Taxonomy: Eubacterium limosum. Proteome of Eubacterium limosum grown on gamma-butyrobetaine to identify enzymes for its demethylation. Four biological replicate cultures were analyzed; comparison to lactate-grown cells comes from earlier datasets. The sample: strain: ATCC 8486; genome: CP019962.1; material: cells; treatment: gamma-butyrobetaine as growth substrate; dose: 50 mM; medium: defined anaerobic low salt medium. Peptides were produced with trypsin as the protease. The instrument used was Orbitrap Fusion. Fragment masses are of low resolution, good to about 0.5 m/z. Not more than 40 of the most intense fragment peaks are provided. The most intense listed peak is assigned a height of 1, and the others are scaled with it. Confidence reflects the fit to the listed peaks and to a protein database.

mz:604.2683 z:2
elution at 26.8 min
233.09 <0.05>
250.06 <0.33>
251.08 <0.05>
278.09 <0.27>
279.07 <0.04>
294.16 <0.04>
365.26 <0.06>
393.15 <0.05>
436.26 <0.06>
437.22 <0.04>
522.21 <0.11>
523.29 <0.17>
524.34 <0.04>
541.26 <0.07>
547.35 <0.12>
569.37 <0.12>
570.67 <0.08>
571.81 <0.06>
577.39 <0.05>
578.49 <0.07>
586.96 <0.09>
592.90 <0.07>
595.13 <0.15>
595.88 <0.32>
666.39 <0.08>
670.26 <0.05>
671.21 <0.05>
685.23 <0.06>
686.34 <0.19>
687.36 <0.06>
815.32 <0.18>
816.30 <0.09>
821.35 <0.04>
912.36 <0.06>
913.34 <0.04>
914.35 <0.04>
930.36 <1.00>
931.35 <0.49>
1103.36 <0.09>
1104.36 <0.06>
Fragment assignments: [(294.16, "y2 +FK"), (365.26, "y3 +A"), (436.26, "y4 +A"), (523.29, "y5 +S"), (686.34, "y6 +Y"), (815.32, "y7 +E"), (930.36, "y8 +D"), (547.35, "y9++ +Y"), (278.09, "b2 +NY"), (393.15, "b3 +D"), (522.21, "b4 +E"), (685.23, "b5 +Y"), (914.35, "b8 +SAA"), (912.36, "y8-H2O"), (250.06, "a2"), (595.13, "prec-H2O++"), (524.34, "y5 isotope"), (687.36, "y6 isotope"), (816.30, "y7 isotope"), (931.35, "y8 isotope")]
Top candidate: NYDEYSAAFK, high
Modified residues: none
Monoisotopic mass: 1206.5193 Da
Precursor error: +2.3 ppm
Matched intensity: 70%
Backbone bonds with an ion: 8 of 9
Order not shown by the fragments: F9-K10